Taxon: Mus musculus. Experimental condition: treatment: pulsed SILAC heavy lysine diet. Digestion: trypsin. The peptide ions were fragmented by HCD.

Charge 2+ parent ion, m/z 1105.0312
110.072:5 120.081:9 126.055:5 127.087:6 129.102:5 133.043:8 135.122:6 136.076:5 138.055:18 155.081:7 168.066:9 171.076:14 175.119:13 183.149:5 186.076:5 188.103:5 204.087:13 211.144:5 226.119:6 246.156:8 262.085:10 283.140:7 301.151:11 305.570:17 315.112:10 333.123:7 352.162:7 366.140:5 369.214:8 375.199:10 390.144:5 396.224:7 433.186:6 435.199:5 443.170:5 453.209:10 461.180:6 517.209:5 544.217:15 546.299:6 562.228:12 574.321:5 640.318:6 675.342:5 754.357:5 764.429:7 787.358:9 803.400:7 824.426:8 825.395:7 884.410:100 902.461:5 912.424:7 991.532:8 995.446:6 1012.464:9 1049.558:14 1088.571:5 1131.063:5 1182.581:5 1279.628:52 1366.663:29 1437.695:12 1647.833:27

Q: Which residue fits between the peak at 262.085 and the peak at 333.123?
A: A residue mass of 71.037, that of alanine (A), matches the observed gap of 71.038.

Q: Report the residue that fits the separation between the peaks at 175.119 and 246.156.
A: The gap equals 71.037 and corresponds to alanine (A), which has a residue mass of 71.037.

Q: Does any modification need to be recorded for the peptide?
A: Yes, the peptide is modified: carbamidomethylation on C1.

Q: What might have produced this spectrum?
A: C(+57.02)TAGATPLASPGLQPPAEDEAR (confidence 0.99)

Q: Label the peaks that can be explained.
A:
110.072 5 ?
120.081 9 ?
126.055 5 ?
127.087 6 PG-CO internal
129.102 5 ?
133.043 8 a(1)+
135.122 6 ?
136.076 5 ?
138.055 18 ?
155.081 7 PG internal
168.066 9 ?
171.076 14 ?
175.119 13 y(1)+
183.149 5 PL-CO internal
186.076 5 ?
188.103 5 ?
204.087 13 ?
211.144 5 PL internal
226.119 6 QP internal
246.156 8 y(2)+
262.085 10 b(2)+
283.140 7 ?
301.151 11 TAGA internal
305.570 17 ?
315.112 10 b(3)-H2O+
333.123 7 b(3)+
352.162 7 ?
366.140 5 ?
369.214 8 PLAS internal
375.199 10 y(3)+
390.144 5 b(4)+
396.224 7 PGLQ internal
433.186 6 a(5)+
435.199 5 ?
443.170 5 b(5)-H2O+
453.209 10 ?
461.180 6 b(5)+
517.209 5 ?
544.217 15 b(6)-H2O+
546.299 6 ?
562.228 12 b(6)+
574.321 5 ?
640.318 6 y(12)++
675.342 5 ?
754.357 5 b(8)-H2O+
764.429 7 ?
787.358 9 y(7)+
803.400 7 ?
824.426 8 y(16)++
825.395 7 b(9)-H2O+
884.410 100 y(8)+
902.461 5 ?
912.424 7 b(10)-H2O+
991.532 8 ?
995.446 6 y(9)-NH3+
1012.464 9 y(9)+
1049.558 14 ?
1088.571 5 ?
1131.063 5 ?
1182.581 5 y(11)+
1279.628 52 y(12)+
1366.663 29 y(13)+
1437.695 12 y(14)+
1647.833 27 y(16)+